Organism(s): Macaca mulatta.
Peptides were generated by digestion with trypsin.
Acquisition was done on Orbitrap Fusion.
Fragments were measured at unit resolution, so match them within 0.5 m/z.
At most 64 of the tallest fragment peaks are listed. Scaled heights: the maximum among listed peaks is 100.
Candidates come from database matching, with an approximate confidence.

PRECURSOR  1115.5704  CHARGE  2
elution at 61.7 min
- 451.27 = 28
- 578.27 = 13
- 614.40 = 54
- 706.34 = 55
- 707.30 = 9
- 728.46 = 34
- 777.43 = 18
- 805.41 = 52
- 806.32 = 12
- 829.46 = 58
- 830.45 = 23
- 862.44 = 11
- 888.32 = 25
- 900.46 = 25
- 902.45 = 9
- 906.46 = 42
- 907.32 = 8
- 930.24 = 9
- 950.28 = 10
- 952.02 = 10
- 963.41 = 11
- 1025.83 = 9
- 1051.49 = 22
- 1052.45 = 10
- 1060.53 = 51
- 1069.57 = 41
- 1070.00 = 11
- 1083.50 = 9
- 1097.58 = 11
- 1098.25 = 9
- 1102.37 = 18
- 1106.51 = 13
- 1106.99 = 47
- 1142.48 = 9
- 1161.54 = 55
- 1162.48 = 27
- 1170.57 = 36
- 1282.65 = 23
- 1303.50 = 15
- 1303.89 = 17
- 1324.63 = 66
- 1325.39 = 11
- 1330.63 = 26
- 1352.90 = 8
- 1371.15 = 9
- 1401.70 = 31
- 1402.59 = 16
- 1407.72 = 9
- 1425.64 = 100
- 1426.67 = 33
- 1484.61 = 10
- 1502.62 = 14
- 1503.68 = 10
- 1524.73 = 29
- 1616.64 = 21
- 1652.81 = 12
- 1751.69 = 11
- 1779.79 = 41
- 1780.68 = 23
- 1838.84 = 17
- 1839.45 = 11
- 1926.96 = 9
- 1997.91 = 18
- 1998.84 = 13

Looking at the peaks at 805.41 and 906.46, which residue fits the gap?
Delta = 101.05; match: threonine (T) (residue mass 101.05).

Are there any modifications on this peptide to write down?
Yes. On the peptide: a TMTpro tag on the N-terminus, carbamidomethylation on C9 and a TMTpro tag on K14.

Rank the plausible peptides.
[+304.2071]-SGEQVTYTC[+57.0215]ATNYK[+304.2071]
Posterior probability: 99%
Competing matches: none close

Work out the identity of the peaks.
| m/z | ion |
|---|---|
| 451.27 | y1 |
| 578.27 | b3 |
| 614.40 | y2 |
| 706.34 | b4 |
| 707.30 | b4 isotope |
| 728.46 | y3 |
| 777.43 | a5 |
| 805.41 | b5 |
| 806.32 | b5 isotope |
| 829.46 | y4 |
| 830.45 | y4 isotope |
| 900.46 | y5 |
| 906.46 | b6 |
| 907.32 | b6 isotope |
| 1051.49 | b7-H2O |
| 1060.53 | y6 |
| 1069.57 | b7 |
| 1106.99 | parent-H2O 2+ |
| 1161.54 | y7 |
| 1162.48 | y7 isotope |
| 1170.57 | b8 |
| 1324.63 | y8 |
| 1330.63 | b9 |
| 1401.70 | b10 |
| 1402.59 | b10 isotope |
| 1407.72 | y9-H2O |
| 1425.64 | y9 |
| 1426.67 | y9 isotope |
| 1484.61 | b11-H2O |
| 1502.62 | b11 |
| 1503.68 | b11 isotope |
| 1524.73 | y10 |
| 1616.64 | b12 |
| 1652.81 | y11 |
| 1779.79 | b13 |
| 1780.68 | b13 isotope |
| 1838.84 | y13 |

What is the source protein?
Complement factor H (CFH, H9H3P6), residues 1010 to 1023; the same sequence is also encoded elsewhere (other genes: 1).